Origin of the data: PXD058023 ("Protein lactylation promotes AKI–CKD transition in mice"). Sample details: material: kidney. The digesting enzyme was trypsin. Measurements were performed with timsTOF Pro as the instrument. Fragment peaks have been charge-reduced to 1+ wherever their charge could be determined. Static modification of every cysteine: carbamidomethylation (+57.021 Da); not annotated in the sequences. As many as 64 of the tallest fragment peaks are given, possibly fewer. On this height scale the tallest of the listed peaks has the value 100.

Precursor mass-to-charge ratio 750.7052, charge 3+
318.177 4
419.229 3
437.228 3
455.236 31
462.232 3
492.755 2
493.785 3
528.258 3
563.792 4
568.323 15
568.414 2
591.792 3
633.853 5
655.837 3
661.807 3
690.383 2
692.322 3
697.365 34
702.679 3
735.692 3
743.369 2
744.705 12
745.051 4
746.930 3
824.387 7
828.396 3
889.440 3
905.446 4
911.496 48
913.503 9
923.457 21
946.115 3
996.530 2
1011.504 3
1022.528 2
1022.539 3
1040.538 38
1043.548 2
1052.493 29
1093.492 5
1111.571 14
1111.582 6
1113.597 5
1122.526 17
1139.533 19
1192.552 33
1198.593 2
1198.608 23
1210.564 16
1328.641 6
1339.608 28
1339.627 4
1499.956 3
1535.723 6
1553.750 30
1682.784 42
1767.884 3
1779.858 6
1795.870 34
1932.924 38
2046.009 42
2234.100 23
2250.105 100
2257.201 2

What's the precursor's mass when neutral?
Taking the proton mass 1.00728 off the m/z and then multiplying by 3 gives 2249.094 Da.

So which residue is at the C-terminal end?
W, that is, tryptophan.

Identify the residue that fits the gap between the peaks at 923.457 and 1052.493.
The interval measures 129.036 and matches glutamate (E), residue mass 129.043.

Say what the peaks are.
318.18 is y2, 437.23 is y3-H2O, 455.24 is y3, 462.23 is b9^2+, 568.32 is y4, 697.37 is y5, 744.71 is parent-H2O^3+, 824.39 is b8, 889.44 is b16-H2O^2+, 905.45 is b9-H2O, 911.50 is y6, 923.46 is b9, 1022.53 is y7-H2O, 1040.54 is y7, 1052.49 is b10, 1111.58 is y8, 1139.53 is b11, 1192.55 is b12-H2O, 1198.61 is y9, 1210.56 is b12, 1339.61 is b13, 1535.72 is b14-H2O, 1553.75 is b14, 1682.78 is b15, 1795.87 is b16, 1932.92 is b17, 2046.01 is b18, 2250.11 is parent

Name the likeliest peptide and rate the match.
NIIHGSDSVESAEK[+86.0368]EIHLW - 90%

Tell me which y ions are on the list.
y2, y3, y4, y5, y6, y7, y8 and y9.

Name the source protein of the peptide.
Nucleoside diphosphate kinase B (Nme2, Q01768), residues 115 to 133; number of other genes with the same peptide: 1.